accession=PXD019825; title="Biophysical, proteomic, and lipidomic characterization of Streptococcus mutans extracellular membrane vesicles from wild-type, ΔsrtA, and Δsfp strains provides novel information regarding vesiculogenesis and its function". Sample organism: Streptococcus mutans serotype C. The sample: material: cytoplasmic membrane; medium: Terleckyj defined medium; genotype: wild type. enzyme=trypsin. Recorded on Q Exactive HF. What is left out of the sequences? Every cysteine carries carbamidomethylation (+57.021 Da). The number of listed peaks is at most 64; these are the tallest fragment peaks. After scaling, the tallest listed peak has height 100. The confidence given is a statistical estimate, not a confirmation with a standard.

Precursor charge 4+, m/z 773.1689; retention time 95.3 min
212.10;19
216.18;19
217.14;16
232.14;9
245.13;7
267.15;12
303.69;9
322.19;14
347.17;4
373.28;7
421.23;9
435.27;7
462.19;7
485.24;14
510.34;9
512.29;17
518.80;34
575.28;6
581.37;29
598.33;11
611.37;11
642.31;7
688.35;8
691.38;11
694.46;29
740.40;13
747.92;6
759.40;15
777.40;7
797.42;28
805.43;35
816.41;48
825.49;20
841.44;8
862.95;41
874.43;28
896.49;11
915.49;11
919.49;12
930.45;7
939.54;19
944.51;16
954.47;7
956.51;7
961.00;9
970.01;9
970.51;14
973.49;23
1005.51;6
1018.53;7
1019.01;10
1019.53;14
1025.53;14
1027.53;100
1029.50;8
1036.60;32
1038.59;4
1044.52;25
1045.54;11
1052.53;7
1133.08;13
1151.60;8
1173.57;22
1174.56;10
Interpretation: RIQNVEGVEVTRIN(deam)DLTDPNMLAHLLK
Match confidence: 98%
Other candidates: none in contention
Monoisotopic mass: 3088.6339 Da | Precursor error: +4.1 ppm | Share of listed intensity explained: 60% | From protein: Glyceraldehyde-3-phosphate dehydrogenase (gapC, Q8DVV3) | Location: 20-46 | Taxon: Streptococcus mutans
Explained peaks:
212.10;19 (internal PN)
216.18;19 (?)
217.14;16 (internal ML-CO)
232.14;9 (?)
245.13;7 (internal ML)
267.15;12 (?)
303.69;9 (?)
322.19;14 (internal LAH)
347.17;4 (?)
373.28;7 (y3)
421.23;9 (?)
435.27;7 (internal LAHL)
462.19;7 (?)
485.24;14 (?)
510.34;9 (y4)
512.29;17 (b4)
518.80;34 (y9^2)
575.28;6 (?)
581.37;29 (y5)
598.33;11 (?)
611.37;11 (b5)
642.31;7 (?)
688.35;8 (?)
691.38;11 (b12^2)
694.46;29 (y6)
740.40;13 (b6)
747.92;6 (b13^2)
759.40;15 (?)
777.40;7 (?)
797.42;28 (b7)
805.43;35 (b14^2)
816.41;48 (?)
825.49;20 (y7)
841.44;8 (?)
862.95;41 (b15^2)
874.43;28 (?)
896.49;11 (b8)
915.49;11 (?)
919.49;12 (b16^2)
930.45;7 (?)
939.54;19 (y8)
944.51;16 (?)
954.47;7 (?)
956.51;7 (?)
961.00;9 (b17-H2O^2)
970.01;9 (b17^2)
970.51;14 (b17^2 iso1)
973.49;23 (?)
1005.51;6 (?)
1018.53;7 (b18-H2O^2)
1019.01;10 (b18-NH3^2)
1019.53;14 (?)
1025.53;14 (b9)
1027.53;100 (b18^2)
1029.50;8 (?)
1036.60;32 (y9)
1038.59;4 (?)
1044.52;25 (?)
1045.54;11 (?)
1052.53;7 (?)
1133.08;13 (b20^2)
1151.60;8 (?)
1173.57;22 (?)
1174.56;10 (?)